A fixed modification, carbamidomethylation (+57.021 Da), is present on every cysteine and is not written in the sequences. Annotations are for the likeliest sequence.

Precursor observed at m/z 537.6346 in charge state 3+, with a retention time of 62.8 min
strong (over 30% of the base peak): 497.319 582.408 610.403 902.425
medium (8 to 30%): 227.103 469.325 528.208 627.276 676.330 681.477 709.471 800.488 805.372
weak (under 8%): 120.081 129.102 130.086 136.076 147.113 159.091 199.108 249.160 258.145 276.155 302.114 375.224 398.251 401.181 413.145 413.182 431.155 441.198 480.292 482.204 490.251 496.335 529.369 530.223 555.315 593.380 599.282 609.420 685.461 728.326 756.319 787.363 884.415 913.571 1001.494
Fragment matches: 147.11 (y1), 276.16 (y2), 375.22 (y3), 490.25 (y4), 676.33 (y5), 805.37 (y6), 902.43 (y7), 1001.49 (y8), 398.25 (b4), 497.32 (b5), 249.16 (b5^2), 610.40 (b6), 709.47 (b7), 129.10 (y1-18), 130.09 (y1-17), 258.15 (y2-18), 787.36 (y6-18), 884.42 (y7-18), 480.29 (b5-17), 593.38 (b6-17), 469.33 (a5), 582.41 (a6), 681.48 (a7), 199.11 (internal PE-28), 227.10 (internal PE), 302.11 (internal WD), 401.18 (internal WDV), 413.15 (internal EWD-18), 413.18 (internal PEW), 431.16 (internal EWD), 528.21 (internal PEWD), 530.22 (internal EWDV), 627.28 (internal PEWDV), 756.32 (internal PEWDVE), 159.09 (W immonium)
Leading candidate: RGIAVIVPEWDVEK
Posterior probability: 0.99
Modified residues: none | Elemental formula: C74H119N19O21 | Calculated monoisotopic mass: 1609.8828 Da | Precursor mass error: -0.5 ppm | Bonds covered: 10 of 13 | Measured neutral mass: 1609.882 Da | Order not shown by the fragments: R1-A4

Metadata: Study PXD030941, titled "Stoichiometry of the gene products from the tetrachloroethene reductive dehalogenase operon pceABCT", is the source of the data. Proteins were proteolysed with trypsin. Analysis was carried out on Orbitrap Exploris 480.